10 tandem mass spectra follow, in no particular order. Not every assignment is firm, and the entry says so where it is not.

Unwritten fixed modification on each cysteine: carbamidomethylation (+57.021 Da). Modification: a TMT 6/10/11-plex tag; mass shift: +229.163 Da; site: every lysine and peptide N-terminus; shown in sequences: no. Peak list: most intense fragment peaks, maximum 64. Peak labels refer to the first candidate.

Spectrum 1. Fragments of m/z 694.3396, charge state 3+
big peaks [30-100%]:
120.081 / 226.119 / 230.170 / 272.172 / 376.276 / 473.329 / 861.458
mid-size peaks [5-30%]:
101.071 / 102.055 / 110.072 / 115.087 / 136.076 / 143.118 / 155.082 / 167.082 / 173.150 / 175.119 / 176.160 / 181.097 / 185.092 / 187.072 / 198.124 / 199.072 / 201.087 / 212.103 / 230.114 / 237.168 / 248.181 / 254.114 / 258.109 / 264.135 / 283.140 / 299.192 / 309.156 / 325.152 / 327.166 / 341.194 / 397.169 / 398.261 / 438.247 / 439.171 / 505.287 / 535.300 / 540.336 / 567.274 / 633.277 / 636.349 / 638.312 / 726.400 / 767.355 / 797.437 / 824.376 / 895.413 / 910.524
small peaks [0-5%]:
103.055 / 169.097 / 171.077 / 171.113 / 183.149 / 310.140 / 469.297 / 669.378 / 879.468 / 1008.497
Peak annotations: {"101.071": "immonium Q", "102.055": "immonium E", "175.119": "y1", "230.170": "cleaved tag", "258.109": "internal AEG", "272.172": "y2", "309.156": "internal PQT-H2O", "327.166": "internal PQT", "341.194": "y3-H3PO4", "397.169": "b1", "398.261": "b2-H3PO4", "438.247": "y4-H3PO4", "439.171": "y3", "469.297": "b3-H3PO4", "535.300": "y5-H3PO4", "540.336": "b4-H3PO4", "567.274": "b3", "633.277": "y5", "636.349": "y6-H3PO4", "638.312": "b4", "669.378": "b5-H3PO4", "726.400": "b6-H3PO4", "767.355": "b5", "797.437": "b7-H3PO4", "824.376": "b6", "861.458": "y8-H3PO4", "895.413": "b7", "910.524": "b8-H3PO4", "1008.497": "b8"}
Proposed sequence: S(ph)VAAEGALLPQTPPS(ph)PR at M+1, probability 99%
Monoisotopic mass: 2079.0006 Da
Bonds covered: 11 of 16
Species: Homo sapiens
Neutral mass: 2079.997 Da (M+1 peak)
Order not fixed by the main ion series: V2-A3, L9-T12

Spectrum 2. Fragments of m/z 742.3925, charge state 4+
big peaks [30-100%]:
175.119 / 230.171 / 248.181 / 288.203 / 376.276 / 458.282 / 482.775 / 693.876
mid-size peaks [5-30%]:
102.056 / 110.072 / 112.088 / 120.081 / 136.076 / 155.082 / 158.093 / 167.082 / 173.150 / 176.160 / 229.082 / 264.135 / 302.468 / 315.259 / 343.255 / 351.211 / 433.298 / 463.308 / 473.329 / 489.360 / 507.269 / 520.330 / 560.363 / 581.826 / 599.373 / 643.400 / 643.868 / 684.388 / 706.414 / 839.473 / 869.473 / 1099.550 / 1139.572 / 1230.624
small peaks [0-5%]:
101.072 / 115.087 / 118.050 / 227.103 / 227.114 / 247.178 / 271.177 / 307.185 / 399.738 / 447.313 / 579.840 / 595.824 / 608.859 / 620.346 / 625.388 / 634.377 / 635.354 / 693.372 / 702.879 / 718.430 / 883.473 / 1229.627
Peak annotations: {"101.072": "immonium Q", "102.056": "immonium E", "112.088": "immonium R-NH3", "136.076": "immonium Y", "230.171": "cleaved tag", "315.259": "a1", "343.255": "b1", "351.211": "b4(2+)", "376.276": "y1", "399.738": "b5(2+)", "458.282": "b2", "463.308": "y2", "482.775": "b7-H3PO4(2+)", "520.330": "y3", "595.824": "b9-H3PO4(2+)", "635.354": "y12(3+)", "684.388": "b4-NH3", "706.414": "y4", "839.473": "y10(2+)", "869.473": "y5"}
Proposed sequence: IDSRPPS(ph)PEPPKQEYWGSK at M+1, probability 99%
Monoisotopic mass: 2964.5355 Da
Bonds covered: 11 of 18
Species: Homo sapiens
Neutral mass: 2965.541 Da (M+1 peak)
Order not fixed by the main ion series: S3-R4, P6-S7, P8-E9, P10-E14

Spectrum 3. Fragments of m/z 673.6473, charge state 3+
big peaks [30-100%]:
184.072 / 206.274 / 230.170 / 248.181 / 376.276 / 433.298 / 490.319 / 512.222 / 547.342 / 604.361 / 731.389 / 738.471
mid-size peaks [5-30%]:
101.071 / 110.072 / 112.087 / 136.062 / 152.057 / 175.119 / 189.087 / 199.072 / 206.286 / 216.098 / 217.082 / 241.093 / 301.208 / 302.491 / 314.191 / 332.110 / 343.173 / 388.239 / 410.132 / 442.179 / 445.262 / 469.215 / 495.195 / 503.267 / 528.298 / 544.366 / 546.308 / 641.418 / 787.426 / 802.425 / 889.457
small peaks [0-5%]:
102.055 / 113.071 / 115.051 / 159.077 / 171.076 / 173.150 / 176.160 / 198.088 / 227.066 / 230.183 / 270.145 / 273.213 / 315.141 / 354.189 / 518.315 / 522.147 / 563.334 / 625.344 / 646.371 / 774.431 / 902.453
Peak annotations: {"101.071": "immonium Q", "102.055": "immonium E", "198.088": "internal GAS-H2O", "216.098": "internal GAS", "230.170": "cleaved tag", "273.213": "a1", "301.208": "b1", "332.110": "internal SED", "376.276": "y1", "388.239": "b2", "433.298": "y2", "445.262": "b3", "490.319": "y3", "518.315": "a4", "528.298": "b4-H2O", "546.308": "b4", "547.342": "y4", "604.361": "y5", "731.389": "b6", "774.431": "a7", "787.426": "y7-H3PO4", "802.425": "b7", "889.457": "b8", "902.453": "y8-H3PO4"}
Proposed sequence: ASGTQGASEDNS(ph)GGGGK at M+1, probability 95%
Monoisotopic mass: 2016.9155 Da
Bonds covered: 12 of 16
Species: Homo sapiens
Neutral mass: 2017.920 Da (M+1 peak)
Order not fixed by the main ion series: Q5-G6, E9-S12

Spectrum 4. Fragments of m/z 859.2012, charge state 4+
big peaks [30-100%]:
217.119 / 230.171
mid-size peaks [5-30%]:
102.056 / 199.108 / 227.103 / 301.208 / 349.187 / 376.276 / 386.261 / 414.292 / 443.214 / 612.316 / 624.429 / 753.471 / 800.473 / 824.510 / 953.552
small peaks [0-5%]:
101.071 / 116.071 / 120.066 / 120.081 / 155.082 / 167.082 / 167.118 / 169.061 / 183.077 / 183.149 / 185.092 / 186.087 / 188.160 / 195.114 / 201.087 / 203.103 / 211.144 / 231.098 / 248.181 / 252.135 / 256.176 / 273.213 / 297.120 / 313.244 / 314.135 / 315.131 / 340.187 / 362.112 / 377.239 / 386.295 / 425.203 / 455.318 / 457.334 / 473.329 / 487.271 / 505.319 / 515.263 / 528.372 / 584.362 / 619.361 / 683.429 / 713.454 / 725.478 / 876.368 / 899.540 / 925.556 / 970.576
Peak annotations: no ion series assigned
Proposed sequence: unknown
Neutral mass: 3432.776 Da

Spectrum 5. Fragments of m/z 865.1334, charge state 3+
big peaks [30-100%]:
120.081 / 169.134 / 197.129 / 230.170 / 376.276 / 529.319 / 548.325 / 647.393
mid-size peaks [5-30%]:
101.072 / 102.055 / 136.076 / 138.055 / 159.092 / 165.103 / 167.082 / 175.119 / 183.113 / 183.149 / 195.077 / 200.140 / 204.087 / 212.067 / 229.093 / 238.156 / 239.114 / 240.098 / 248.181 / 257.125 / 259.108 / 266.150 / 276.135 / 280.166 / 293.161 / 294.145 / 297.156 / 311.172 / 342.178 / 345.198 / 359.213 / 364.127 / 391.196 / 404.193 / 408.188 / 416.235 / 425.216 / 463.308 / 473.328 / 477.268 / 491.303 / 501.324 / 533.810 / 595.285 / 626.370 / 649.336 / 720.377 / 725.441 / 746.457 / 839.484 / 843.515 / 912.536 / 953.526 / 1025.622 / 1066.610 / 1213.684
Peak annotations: {"101.072": "immonium Q", "102.055": "immonium E", "120.081": "immonium F", "169.134": "internal PV-CO", "197.129": "internal PV", "229.093": "internal NN", "230.170": "cleaved tag", "257.125": "internal QQ", "266.150": "y3-NH3(2+)", "276.135": "internal FQ", "311.172": "internal PVN", "342.178": "internal NNI", "359.213": "b1", "364.127": "internal S(ph)PV", "376.276": "y1", "404.193": "internal FQQ", "416.235": "b2", "425.216": "internal PVNN", "491.303": "y2", "501.324": "a3", "529.319": "b3", "548.325": "y3", "626.370": "b4", "647.393": "y4", "725.441": "b5", "746.457": "y5", "839.484": "b6", "843.515": "y6", "912.536": "y7-H3PO4", "953.526": "b7", "1025.622": "y8-H3PO4", "1066.610": "b8", "1213.684": "b9"}
Proposed sequence: EGLPVNNIFQQIS(ph)PVVGDK at M+1, probability 99%
Monoisotopic mass: 2591.3766 Da
Bonds covered: 15 of 18
Species: Homo sapiens
Neutral mass: 2592.378 Da (M+1 peak)
Order not fixed by the main ion series: Q10-S13

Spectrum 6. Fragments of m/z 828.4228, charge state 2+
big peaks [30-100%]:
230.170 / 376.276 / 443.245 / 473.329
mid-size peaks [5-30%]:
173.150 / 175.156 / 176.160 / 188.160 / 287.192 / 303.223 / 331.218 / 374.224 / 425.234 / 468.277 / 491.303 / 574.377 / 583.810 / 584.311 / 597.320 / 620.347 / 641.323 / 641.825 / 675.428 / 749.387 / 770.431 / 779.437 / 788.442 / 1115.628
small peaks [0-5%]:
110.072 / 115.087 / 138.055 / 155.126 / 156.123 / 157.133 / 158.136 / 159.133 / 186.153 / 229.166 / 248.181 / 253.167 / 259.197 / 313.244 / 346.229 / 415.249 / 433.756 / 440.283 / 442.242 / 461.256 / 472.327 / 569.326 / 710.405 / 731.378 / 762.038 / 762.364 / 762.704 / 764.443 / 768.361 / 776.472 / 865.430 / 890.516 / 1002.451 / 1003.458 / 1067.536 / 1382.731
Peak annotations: {"230.170": "cleaved tag", "259.197": "a1", "287.192": "b1", "346.229": "a2", "374.224": "b2", "376.276": "y1", "443.245": "b3-H3PO4", "473.329": "y2", "574.377": "y3", "675.428": "y4", "776.472": "y5", "779.437": "p-H3PO4(2+)", "890.516": "y6", "1115.628": "y8"}
Proposed sequence: GSS(ph)PQNTTTPK, probability 99%
Monoisotopic mass: 1654.8333 Da
Bonds covered: 9 of 10
Species: Homo sapiens
Neutral mass: 1654.831 Da
Order not fixed by the main ion series: P4-Q5

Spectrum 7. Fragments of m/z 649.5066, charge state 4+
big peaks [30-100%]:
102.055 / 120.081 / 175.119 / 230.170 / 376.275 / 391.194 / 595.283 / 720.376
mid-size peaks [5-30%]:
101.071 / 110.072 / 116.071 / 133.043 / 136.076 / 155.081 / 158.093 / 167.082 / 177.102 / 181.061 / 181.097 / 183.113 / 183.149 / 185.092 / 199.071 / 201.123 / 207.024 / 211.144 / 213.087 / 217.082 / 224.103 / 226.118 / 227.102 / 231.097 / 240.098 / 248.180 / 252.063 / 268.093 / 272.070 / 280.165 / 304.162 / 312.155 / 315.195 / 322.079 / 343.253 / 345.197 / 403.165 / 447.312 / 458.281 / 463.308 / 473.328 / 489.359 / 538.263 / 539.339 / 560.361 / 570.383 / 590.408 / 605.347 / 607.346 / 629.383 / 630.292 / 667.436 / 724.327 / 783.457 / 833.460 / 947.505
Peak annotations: no ion series assigned
Proposed sequence: unidentified
Neutral mass: 2593.997 Da

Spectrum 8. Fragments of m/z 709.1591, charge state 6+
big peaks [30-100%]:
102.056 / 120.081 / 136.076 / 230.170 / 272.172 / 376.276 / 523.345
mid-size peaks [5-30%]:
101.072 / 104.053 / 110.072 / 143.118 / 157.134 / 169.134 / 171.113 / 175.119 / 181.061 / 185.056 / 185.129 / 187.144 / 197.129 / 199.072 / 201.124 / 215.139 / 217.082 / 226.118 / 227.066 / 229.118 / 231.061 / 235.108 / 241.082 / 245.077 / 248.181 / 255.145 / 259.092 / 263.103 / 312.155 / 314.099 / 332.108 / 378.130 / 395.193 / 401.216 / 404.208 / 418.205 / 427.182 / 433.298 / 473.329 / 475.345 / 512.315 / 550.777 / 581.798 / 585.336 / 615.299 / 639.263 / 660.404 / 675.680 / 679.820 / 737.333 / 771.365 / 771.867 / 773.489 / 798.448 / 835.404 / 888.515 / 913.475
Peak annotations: no ion series assigned
Proposed sequence: none found
Neutral mass: 4248.911 Da

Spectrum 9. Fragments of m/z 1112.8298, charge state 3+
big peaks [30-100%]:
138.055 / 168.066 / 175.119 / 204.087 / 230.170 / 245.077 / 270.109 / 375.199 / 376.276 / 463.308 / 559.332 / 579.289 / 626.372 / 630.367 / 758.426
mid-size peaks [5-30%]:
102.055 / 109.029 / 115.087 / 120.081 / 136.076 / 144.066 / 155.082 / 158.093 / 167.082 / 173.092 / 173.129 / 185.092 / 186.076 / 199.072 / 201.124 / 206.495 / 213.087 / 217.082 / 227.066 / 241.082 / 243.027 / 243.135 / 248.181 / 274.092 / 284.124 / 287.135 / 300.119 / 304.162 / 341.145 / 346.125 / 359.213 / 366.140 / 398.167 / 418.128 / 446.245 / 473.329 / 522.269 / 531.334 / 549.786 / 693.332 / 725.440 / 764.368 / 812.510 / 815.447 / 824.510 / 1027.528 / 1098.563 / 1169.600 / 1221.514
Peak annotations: no ion series assigned
Proposed sequence: unassigned
Neutral mass: 3335.468 Da

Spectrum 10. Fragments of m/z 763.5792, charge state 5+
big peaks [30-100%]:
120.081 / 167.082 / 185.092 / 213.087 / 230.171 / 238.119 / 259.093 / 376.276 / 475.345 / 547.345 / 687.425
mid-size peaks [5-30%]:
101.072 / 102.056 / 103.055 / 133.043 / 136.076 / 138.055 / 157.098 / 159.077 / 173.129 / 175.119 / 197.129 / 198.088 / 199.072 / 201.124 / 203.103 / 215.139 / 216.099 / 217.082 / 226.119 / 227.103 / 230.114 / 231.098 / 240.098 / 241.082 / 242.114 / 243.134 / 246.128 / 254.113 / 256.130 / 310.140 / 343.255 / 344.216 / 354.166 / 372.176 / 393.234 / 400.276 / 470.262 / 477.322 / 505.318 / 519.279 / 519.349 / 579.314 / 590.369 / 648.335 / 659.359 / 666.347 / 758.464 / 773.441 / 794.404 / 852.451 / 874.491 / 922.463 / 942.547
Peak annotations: no ion series assigned
Proposed sequence: unassigned
Neutral mass: 3812.860 Da

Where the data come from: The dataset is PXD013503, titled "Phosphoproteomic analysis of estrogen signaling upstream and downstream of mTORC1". Taxon: Homo sapiens. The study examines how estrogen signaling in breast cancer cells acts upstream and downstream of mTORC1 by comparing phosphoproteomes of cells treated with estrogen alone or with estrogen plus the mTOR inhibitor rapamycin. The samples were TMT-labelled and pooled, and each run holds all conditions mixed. The spectra were recorded on Q Exactive.